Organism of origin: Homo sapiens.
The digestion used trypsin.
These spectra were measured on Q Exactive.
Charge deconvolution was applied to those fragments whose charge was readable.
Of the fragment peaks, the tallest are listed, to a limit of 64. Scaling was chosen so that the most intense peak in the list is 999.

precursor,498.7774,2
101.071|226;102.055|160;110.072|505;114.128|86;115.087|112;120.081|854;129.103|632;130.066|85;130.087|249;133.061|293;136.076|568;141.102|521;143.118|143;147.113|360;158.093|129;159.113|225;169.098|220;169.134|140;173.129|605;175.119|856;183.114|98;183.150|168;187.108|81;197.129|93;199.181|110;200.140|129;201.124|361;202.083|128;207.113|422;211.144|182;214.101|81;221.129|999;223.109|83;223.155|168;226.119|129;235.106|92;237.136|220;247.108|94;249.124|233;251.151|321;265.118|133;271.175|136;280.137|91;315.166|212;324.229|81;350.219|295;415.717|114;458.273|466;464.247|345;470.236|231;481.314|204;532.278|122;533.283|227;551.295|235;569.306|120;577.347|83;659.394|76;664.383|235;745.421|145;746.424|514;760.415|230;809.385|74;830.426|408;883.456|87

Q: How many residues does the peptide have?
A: The peptide has 9 residues.

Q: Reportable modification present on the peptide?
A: Nope.

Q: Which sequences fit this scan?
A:
  ISNIVHISN 99%

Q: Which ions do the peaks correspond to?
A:
ion	m/z
y(1)	133.061
y(4)	470.236
y(5)	569.306
y(8)	883.456
b(2)	201.124
b(3)	315.166
b(6)	664.383
y(2)-H2O	202.083
y(5)-H2O	551.295
b(2)-H2O	183.114
a(2)	173.129
imm H	110.072

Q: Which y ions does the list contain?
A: y1, y4, y5 and y8.

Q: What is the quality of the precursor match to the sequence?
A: The deviation from the calculated m/z of 498.7773 is +0.3 ppm.

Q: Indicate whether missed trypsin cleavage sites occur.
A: It has none.